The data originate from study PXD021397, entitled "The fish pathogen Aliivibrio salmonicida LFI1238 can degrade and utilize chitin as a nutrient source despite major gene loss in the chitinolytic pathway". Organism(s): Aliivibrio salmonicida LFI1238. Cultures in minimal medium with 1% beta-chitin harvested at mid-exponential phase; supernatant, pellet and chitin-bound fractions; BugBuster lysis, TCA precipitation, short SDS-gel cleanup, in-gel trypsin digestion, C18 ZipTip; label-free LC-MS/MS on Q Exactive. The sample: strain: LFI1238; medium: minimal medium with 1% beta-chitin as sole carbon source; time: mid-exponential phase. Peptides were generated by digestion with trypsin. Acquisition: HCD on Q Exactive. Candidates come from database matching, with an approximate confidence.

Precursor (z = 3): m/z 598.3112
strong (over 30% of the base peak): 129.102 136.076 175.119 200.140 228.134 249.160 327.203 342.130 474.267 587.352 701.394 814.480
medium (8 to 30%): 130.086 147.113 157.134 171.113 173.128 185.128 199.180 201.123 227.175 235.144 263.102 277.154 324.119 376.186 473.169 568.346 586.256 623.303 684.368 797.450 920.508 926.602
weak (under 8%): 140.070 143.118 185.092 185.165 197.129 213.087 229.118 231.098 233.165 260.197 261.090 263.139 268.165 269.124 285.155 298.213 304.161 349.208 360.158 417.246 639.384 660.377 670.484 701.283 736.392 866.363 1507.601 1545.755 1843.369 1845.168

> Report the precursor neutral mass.
Subtract 1.00728 from the m/z and multiply the result by 3: 1791.912 Da.

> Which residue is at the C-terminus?
Arginine [R].

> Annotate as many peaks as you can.
| m/z | ion |
|---|---|
| 175.119 | y(1) +R |
| 304.161 | y(2) +E |
| 417.246 | y(3) +L |
| 474.267 | y(4) +G |
| 587.352 | y(5) +L |
| 701.394 | y(6) +N |
| 814.480 | y(7) +I |
| 231.098 | b(2) +ET |
| 866.363 | b(7) |
| 684.368 | y(6)-NH3 |
| 797.450 | y(7)-NH3 |
| 213.087 | b(2)-H2O |
| 342.130 | b(3)-H2O |
| 473.169 | b(4)-H2O |
| 586.256 | b(5)-H2O |
| 701.283 | b(6)-H2O |
| 285.155 | int. NLG |
| 360.158 | int. MLD |
| 376.186 | int. LDF |

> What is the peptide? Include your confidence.
1) ETEMLDFLINLGLER, high, 99%

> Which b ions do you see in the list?
b2 and b7.

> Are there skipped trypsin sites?
Count: 0.

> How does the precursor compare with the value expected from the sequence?
The deviation from the calculated m/z of 598.3098 is +2.3 ppm.